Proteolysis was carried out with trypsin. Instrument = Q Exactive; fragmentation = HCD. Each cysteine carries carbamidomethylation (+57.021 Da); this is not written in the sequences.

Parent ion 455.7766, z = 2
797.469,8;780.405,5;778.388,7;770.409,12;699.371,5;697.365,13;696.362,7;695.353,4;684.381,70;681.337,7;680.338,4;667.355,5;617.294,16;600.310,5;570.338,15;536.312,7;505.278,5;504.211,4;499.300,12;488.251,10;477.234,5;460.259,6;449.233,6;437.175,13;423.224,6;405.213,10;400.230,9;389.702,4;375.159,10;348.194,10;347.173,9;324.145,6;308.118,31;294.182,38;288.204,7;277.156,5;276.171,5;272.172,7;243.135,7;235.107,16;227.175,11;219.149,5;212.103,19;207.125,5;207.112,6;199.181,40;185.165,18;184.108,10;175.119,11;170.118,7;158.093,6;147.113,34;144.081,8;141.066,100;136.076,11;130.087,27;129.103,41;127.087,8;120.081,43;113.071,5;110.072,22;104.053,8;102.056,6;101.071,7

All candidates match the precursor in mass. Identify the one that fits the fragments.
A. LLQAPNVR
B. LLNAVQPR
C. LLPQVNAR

Answer B: LLNAVQPR. Matching the b and y ions to the spectrum gives 4 for A, 8 for B and 4 for C.

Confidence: 95%
Peaks accounted for:
175.119: y1
272.172: y2
400.230: y3
499.300: y4
570.338: y5
684.381: y6
797.469: y7
227.175: b2
158.093: y1-NH3
277.156: y5-NH3(2+)
667.355: y6-NH3
199.181: a2
101.071: Imm-Q